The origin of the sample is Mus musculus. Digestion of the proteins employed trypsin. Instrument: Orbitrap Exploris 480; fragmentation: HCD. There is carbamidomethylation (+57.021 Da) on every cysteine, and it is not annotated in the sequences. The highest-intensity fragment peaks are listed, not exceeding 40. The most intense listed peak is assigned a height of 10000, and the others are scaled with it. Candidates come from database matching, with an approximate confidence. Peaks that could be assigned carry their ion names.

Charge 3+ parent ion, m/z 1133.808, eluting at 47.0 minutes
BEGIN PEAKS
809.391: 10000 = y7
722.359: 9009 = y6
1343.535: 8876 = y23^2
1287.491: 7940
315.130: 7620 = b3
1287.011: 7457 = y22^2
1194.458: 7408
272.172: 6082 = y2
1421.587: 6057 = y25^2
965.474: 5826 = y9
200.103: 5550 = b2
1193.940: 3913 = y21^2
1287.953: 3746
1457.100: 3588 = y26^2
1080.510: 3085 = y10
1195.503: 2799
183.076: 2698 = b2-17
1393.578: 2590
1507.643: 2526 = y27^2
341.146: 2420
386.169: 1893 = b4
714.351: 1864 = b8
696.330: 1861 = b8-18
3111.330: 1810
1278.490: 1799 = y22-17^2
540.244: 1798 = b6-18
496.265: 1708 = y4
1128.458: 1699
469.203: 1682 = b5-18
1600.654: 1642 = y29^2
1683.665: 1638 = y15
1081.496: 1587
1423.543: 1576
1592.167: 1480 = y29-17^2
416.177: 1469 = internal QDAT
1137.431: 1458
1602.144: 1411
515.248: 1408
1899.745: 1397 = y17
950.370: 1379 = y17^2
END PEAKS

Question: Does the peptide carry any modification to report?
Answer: No modification to report.

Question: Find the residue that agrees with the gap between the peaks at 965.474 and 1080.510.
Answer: The difference is 115.036, which corresponds to aspartate (D), residue mass 115.027.

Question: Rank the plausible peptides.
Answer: AQDATAGVLWNEEDTDEDEDDDGVSPESHPR (firm)

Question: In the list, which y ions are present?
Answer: y2, y4, y6, y7, y9, y10, y15, y17, y21, y22, y23, y25, y26, y27 and y29.

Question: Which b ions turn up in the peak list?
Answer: b2, b3, b4 and b8.

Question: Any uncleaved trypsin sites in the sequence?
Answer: No, none.

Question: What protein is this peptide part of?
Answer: 28S rRNA (cytosine-C(5))-methyltransferase (Nop2, Q922K7), residues 155 to 185.